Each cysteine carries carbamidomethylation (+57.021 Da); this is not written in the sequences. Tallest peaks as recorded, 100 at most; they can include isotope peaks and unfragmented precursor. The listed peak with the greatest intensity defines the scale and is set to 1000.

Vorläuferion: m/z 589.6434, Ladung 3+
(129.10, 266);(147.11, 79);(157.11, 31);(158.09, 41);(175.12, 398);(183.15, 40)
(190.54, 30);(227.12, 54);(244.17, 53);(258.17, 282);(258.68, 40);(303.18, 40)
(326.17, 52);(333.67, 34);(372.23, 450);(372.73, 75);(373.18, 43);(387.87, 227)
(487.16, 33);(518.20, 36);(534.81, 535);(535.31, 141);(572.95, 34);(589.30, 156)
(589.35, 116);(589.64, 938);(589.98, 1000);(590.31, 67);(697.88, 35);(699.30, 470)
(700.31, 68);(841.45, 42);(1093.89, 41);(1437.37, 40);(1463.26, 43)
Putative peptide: SREPNDPIDIDLARR 90%
Modifications: none | Precursor mass error: +0.7 ppm | Bond coverage: 5 of 14 | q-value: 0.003 | Protein: Uncharacterized protein (TRIADDRAFT_21132, B3RNY6) | Protein positions: 28-42 | Neutral mass: 1765.908 Da | Order not fixed by the main ion series: S1-E3, P4-D6, P7-D9, I10-D11, L12-R14
Marked peaks:
ion	m/z
y1-H2O+	157.11
y1-NH3+	158.09
y1+	175.12
b2-NH3+	227.12
y4++	258.17
y4++ isotope	258.68
internal-DPI	326.17
y6++	372.23
y6++ isotope	372.73
b3+	373.18
y9++	534.81
y9++ isotope	535.31
p+++	589.64
p+++ isotope	589.98
p+++ 2nd isotope	590.31
b6+	699.30
b6+ isotope	700.31
y7-NH3+	841.45

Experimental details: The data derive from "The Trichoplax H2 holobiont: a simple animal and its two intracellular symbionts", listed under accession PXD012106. Biological source: Trichoplax sp. H2. The sample: material: whole animals. The digest was prepared with trypsin. Instrument: Q Exactive; fragmentation: HCD.